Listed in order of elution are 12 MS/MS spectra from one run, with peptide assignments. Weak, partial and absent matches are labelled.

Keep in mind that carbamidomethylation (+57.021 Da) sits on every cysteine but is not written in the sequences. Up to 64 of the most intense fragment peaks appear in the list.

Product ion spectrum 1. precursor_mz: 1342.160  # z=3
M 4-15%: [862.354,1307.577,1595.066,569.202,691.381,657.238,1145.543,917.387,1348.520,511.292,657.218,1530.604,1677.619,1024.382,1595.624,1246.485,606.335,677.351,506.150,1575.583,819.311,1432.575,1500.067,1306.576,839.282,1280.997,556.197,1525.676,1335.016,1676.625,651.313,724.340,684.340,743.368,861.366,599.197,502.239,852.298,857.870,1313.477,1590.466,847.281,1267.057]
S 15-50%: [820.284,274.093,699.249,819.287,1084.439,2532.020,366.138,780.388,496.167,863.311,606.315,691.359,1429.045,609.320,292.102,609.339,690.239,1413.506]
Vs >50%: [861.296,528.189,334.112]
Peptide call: none found

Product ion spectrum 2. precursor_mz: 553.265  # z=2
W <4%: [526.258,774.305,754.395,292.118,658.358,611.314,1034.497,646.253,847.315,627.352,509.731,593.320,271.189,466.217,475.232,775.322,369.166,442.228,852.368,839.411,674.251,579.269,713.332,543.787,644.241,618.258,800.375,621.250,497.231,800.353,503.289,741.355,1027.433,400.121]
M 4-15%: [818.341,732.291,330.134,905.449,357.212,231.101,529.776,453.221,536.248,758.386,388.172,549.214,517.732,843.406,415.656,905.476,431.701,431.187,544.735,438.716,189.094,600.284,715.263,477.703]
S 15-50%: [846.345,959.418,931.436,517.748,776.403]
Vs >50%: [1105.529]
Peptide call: AEEMRDNIK
Confidence: 0.90
Alternative assignments: nothing close
PTMs: none
Explained intensity: 54%
Cleavages seen: 6 of 8
Order not shown by the fragments: M4-D6
Ions assigned:
mz,ion
776.403,y6
905.449,y7
453.221,y7^2
1034.497,y8
517.748,y8^2
330.134,b3
732.291,b6
846.345,b7
959.418,b8
357.212,y3-NH3
627.352,y5-H2O
758.386,y6-H2O
715.263,b6-NH3
818.341,a7
1105.529,p

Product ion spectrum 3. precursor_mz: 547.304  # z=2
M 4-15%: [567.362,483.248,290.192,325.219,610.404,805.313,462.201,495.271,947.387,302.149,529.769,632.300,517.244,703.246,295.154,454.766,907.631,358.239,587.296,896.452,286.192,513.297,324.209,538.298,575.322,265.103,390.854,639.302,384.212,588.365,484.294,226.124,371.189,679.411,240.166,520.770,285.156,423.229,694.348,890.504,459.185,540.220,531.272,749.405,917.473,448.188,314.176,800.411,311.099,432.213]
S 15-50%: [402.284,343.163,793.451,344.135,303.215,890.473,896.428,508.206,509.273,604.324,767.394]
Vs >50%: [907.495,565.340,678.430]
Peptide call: SVNDLYVKR
Confidence: 0.98
Alternative assignments: nothing close
PTMs: none
Explained intensity: 45%
Cleavages seen: 6 of 8
Order not shown by the fragments: S1-V2, K8-R9
Ions assigned:
mz,ion
303.215,y2
402.284,y3
565.340,y4
678.430,y5
793.451,y6
907.495,y7
286.192,y2-NH3
890.473,y7-NH3
495.271,y8-NH3^2
538.298,p-H2O^2
343.163,int(NDL)

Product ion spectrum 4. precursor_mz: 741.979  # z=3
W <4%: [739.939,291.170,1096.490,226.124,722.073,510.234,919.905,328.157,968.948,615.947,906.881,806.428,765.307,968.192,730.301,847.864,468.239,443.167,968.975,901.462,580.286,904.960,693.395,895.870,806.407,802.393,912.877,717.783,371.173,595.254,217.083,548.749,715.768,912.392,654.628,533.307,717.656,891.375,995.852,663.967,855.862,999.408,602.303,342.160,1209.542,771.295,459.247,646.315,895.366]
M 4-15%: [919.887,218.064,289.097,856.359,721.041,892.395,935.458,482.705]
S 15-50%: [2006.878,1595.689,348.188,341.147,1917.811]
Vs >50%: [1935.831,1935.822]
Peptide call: no reliable match

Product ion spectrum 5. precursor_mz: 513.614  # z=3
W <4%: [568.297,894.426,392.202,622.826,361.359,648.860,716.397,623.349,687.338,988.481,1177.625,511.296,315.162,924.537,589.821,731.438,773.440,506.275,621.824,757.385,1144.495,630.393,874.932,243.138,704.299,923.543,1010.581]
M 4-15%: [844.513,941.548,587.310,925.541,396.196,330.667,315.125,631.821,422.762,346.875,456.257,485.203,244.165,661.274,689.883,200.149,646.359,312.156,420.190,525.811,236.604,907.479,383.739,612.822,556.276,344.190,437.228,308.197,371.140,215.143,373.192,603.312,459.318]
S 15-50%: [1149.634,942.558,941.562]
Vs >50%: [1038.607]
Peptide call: no reliable match

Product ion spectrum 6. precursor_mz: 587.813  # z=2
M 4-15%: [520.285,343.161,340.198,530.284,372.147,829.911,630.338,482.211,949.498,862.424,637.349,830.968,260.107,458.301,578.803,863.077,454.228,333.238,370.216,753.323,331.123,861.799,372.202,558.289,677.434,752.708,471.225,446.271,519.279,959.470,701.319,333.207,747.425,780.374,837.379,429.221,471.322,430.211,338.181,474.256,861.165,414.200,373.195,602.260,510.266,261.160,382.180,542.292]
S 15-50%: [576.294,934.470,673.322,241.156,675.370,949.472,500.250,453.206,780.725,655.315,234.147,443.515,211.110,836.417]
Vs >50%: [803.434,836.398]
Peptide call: no reliable match

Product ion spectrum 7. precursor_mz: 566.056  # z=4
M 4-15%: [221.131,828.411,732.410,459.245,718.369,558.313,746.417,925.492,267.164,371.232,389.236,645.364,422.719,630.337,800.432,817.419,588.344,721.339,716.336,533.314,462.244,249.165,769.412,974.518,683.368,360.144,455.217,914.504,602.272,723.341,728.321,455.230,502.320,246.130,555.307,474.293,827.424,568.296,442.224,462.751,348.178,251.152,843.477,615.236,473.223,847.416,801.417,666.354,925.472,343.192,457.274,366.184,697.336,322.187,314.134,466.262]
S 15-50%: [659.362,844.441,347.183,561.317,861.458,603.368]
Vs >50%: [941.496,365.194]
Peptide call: none found

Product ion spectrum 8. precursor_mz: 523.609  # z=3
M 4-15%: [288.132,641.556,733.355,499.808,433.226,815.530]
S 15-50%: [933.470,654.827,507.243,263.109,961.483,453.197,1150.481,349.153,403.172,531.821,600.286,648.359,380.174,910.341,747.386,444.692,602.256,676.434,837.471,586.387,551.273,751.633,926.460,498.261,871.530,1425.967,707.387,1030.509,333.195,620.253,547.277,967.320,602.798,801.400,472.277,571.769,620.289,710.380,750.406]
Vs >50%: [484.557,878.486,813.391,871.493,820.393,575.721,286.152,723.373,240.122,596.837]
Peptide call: no reliable match

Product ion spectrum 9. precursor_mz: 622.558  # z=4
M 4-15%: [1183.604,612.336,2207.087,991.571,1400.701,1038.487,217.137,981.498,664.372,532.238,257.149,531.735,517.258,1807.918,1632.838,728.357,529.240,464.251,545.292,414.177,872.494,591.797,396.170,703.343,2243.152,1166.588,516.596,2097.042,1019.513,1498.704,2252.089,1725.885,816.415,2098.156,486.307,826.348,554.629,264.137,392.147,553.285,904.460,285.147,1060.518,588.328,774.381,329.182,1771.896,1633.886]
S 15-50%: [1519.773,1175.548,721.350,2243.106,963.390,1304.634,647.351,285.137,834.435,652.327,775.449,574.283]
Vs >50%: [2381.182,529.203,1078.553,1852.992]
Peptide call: unassigned

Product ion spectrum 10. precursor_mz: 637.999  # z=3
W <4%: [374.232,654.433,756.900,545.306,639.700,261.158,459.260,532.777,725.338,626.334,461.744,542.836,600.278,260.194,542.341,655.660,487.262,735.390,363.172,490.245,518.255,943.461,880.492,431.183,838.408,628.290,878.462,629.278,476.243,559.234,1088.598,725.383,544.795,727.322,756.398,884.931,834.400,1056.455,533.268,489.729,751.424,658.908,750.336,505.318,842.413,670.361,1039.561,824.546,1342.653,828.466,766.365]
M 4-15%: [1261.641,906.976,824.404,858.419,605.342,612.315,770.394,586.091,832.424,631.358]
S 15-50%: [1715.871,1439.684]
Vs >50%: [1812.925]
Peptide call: VPGFGQTHPIEFLDLNK
Confidence: 0.80
Alternative assignments: something else (0.20)
Ions assigned:
mz,ion
261.158,y2
878.462,y7
1088.598,y9
756.398,y13^2
1715.871,y15
1812.925,y16
906.976,y16^2
824.404,b8
756.900,y13^2+i

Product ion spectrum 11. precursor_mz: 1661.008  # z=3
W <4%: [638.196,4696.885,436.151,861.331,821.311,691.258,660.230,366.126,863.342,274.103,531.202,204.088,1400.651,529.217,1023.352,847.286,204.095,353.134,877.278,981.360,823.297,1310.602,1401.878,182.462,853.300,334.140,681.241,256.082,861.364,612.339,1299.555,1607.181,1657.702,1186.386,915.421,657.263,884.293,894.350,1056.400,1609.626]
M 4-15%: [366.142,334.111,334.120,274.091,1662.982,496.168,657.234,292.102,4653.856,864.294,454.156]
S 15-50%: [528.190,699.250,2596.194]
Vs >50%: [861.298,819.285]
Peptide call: not identified

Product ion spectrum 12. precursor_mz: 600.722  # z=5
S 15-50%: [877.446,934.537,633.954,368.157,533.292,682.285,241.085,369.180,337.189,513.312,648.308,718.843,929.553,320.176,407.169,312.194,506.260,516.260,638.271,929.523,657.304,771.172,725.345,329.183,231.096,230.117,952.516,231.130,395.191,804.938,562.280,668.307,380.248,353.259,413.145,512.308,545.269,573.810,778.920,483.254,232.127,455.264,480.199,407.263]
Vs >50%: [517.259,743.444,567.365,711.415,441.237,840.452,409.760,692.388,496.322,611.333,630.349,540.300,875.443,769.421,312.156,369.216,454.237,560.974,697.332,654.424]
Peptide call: not identified

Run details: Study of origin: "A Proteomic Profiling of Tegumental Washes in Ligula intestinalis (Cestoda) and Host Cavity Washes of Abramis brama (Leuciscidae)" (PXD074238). Experimental condition: extract: PBS wash with protease inhibitors. Protease: trypsin. The data come from timsTOF Pro.